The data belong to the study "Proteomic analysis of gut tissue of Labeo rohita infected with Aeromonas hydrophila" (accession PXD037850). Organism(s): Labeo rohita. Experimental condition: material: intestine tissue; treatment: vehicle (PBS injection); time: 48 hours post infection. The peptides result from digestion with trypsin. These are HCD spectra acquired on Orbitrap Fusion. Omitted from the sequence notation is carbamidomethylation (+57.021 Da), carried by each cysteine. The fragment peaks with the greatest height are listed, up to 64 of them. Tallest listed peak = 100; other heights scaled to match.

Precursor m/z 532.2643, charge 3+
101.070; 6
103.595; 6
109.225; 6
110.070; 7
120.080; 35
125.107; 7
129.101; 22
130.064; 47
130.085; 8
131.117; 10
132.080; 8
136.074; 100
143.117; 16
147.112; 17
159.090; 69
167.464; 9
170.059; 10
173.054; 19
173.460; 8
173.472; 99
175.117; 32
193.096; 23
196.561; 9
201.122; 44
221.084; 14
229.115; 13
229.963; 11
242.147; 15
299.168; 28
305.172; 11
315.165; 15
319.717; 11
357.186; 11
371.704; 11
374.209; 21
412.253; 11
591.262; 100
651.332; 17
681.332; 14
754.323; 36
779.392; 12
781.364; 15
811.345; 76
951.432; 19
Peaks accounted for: {"101.070": "Imm-Q", "136.074": "Imm-Y", "159.090": "Imm-W", "175.117": "y1", "242.147": "b2", "299.168": "b3", "357.186": "y3-NH3", "374.209": "y3", "412.253": "b4", "591.262": "y5", "754.323": "y6", "811.345": "y7"}
Ranking: {"LQGIVSWGYGCAQR": "firm"}
PTMs: only the fixed ones | Elemental formula: C70H107N21O20S | Matched intensity: 47% | Bond coverage: 8 of 13 | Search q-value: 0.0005 | Precursor neutral mass: 1593.771 Da | Order taken from the database: L1-Q2, V5-W7, G10-C11, A12-Q13